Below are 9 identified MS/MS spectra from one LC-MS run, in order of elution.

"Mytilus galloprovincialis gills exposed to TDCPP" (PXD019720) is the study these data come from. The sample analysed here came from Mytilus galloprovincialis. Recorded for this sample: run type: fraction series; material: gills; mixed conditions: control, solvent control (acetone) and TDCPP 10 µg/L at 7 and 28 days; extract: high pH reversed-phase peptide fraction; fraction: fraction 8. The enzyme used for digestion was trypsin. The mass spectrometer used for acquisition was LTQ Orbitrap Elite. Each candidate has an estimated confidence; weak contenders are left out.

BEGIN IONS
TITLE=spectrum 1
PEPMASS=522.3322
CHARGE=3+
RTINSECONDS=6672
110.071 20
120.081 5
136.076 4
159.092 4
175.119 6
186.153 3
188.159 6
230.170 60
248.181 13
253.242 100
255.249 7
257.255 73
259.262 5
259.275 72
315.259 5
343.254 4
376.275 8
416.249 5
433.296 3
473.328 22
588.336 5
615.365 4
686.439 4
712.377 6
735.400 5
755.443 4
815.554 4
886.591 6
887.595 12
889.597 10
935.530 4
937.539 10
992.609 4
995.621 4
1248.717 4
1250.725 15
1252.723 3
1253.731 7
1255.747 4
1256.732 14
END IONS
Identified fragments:
376.275 → y1 +K(+229.16)
473.328 → y2 +P
416.249 → b1 +(+229.16)-W
588.336 → b3 +TA
735.400 → b4 +F
120.081 → immonium F
159.092 → immonium W
230.170 → cleaved tag
Likeliest peptide: (+229.16)-WTAFK(+229.16)PK(+229.16)
Certainty: 90%

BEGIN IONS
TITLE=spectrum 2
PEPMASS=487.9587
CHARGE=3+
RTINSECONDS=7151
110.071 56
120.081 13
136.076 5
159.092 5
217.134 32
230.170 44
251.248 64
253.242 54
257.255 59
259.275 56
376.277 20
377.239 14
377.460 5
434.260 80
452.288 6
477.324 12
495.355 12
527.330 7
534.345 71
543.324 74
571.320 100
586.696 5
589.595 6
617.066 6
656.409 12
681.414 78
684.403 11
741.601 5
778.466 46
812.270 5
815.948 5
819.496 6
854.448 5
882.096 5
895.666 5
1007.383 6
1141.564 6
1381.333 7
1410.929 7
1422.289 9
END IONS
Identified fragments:
376.277 → y1 +K(+229.16)
477.324 → y2 +T
534.345 → y3 +G
681.414 → y4 +F
778.466 → y5 +P
543.324 → y8++ +GHL
377.239 → b1 +(+229.16)-F
434.260 → b2 +G
571.320 → b3 +H
684.403 → b4 +L
656.409 → a4
110.071 → immonium H
120.081 → immonium F
230.170 → cleaved tag
Likeliest peptide: (+229.16)-FGHLPFGTK(+229.16)
Certainty: 99%

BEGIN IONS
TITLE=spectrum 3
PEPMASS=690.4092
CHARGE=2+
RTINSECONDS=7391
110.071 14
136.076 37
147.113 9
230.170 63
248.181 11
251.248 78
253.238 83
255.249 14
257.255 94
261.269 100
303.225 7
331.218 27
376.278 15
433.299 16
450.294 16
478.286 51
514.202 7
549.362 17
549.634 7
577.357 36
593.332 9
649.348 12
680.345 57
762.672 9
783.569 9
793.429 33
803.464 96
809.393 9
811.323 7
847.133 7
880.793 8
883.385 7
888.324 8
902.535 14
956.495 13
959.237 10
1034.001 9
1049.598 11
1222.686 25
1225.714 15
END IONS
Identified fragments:
376.278 → y1 +K(+229.16)
433.299 → y2 +G
593.332 → y3 +C(+57.02)
803.464 → y5 +PL
902.535 → y6 +V
1049.598 → y7 +F
331.218 → b1 +(+229.16)-T
478.286 → b2 +F
577.357 → b3 +V
303.225 → a1
450.294 → a2
549.362 → a3
230.170 → cleaved tag
Likeliest peptide: (+229.16)-TFVPLC(+57.02)GK(+229.16)
Certainty: 99%

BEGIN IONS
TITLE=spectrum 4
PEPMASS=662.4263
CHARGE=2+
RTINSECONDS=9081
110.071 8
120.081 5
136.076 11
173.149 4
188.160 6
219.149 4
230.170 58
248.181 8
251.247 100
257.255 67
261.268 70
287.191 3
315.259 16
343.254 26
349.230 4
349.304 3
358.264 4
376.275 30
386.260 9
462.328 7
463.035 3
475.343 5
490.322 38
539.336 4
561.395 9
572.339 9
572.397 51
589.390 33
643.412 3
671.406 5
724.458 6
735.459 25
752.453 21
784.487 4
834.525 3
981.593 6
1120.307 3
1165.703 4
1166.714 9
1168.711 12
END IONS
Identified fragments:
376.275 → y1 +K(+229.16)
475.343 → y2 +V
572.397 → y3 +P
735.459 → y4 +Y
834.525 → y5 +V
981.593 → y6 +F
343.254 → b1 +(+229.16)-L
490.322 → b2 +F
589.390 → b3 +V
752.453 → b4 +Y
358.264 → y1-H2O
315.259 → a1
462.328 → a2
561.395 → a3
724.458 → a4
120.081 → immonium F
136.076 → immonium Y
230.170 → cleaved tag
Likeliest peptide: (+229.16)-LFVYPVK(+229.16)
Certainty: 99%

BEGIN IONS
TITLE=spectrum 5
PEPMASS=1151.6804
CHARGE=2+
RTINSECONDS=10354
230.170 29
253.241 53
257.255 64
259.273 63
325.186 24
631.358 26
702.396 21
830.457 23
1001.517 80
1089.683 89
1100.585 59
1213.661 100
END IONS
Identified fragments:
1089.683 → y7
631.358 → b4
702.396 → b5 +A
830.457 → b6 +Q
1001.517 → b8 +GN
1100.585 → b9 +V
1213.661 → b10 +L
325.186 → internal LPN
230.170 → cleaved tag
Likeliest peptide: (+229.16)-SVSQAQGNVLPNLYLIK(+229.16)
Certainty: 90%

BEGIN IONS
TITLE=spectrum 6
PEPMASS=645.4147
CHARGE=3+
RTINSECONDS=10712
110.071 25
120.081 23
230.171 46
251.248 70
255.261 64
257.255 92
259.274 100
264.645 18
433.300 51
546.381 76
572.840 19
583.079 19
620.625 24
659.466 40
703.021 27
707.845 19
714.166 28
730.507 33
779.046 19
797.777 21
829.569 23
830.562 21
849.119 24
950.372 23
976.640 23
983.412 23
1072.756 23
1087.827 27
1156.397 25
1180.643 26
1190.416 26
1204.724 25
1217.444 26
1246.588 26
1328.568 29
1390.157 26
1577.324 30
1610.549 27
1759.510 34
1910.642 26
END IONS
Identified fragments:
433.300 → y2 +GK(+229.16)
546.381 → y3 +L
659.466 → y4 +I
730.507 → y5 +A
976.640 → y7 +FV
829.569 → b3 +(+229.16)-K(+229.16)LE
1204.724 → b6 +EFV
120.081 → immonium F
230.171 → cleaved tag
Likeliest peptide: (+229.16)-K(+229.16)LEEFVAILGK(+229.16)
Certainty: 99%

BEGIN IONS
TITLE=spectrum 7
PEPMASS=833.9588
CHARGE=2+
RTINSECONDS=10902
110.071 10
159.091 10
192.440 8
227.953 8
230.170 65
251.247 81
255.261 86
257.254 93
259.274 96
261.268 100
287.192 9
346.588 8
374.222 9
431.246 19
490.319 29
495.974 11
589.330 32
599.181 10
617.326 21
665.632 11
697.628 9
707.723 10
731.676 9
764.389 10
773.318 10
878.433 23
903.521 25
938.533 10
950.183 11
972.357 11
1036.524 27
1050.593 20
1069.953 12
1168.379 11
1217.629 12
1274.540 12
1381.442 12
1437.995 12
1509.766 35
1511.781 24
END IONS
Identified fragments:
490.319 → y3 +GGK(+229.16)
903.521 → y7
1050.593 → y8 +F
287.192 → b1 +(+229.16)-G
374.222 → b2 +S
431.246 → b3 +G
617.326 → b4 +W
764.389 → b5 +F
878.433 → b7 +GG
589.330 → a4
159.091 → immonium W
230.170 → cleaved tag
Likeliest peptide: (+229.16)-GSGWFGGWLGGK(+229.16)
Certainty: 99%

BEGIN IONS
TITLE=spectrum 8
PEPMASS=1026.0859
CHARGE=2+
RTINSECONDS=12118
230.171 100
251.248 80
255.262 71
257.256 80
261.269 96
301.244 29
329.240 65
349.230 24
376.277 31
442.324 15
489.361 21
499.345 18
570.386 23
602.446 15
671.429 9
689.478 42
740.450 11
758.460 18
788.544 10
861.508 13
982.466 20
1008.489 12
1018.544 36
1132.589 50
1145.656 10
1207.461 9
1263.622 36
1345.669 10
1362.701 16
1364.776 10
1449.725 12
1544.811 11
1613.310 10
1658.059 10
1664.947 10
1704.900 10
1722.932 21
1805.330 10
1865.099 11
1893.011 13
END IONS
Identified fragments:
376.277 → y1 +K(+229.16)
489.361 → y2 +L
602.446 → y3 +L
689.478 → y4 +S
788.544 → y5 +V
1722.932 → y14
329.240 → b1 +(+229.16)-V
442.324 → b2 +I
499.345 → b3 +G
570.386 → b4 +A
671.429 → b5 +T
758.460 → b6 +S
1018.544 → b8 +ME
1132.589 → b9 +N
1263.622 → b10 +M
1362.701 → b11 +V
1449.725 → b12 +S
1145.656 → y8-NH3
740.450 → b6-H2O
1345.669 → b11-NH3
1544.811 → b13-H2O
301.244 → a1
230.171 → cleaved tag
Likeliest peptide: (+229.16)-VIGATSMENMVSLLK(+229.16)
Certainty: 99%

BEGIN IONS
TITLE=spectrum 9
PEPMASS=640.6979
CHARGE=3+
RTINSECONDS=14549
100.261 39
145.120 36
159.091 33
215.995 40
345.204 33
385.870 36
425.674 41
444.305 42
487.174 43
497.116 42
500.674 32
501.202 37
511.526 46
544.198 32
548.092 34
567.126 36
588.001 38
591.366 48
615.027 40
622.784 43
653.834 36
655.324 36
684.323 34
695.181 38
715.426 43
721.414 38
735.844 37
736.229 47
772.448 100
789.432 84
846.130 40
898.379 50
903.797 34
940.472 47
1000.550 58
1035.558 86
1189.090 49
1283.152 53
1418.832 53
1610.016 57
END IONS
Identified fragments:
715.426 → y5
772.448 → y6 +G
1000.550 → y8 +DI
444.305 → b2 +(+229.16)-TI
591.366 → b3 +F
1035.558 → b7
789.432 → b5-H2O
159.091 → immonium W
Likeliest peptide: (+229.16)-TIFESLDIGWQLLR
Certainty: 90%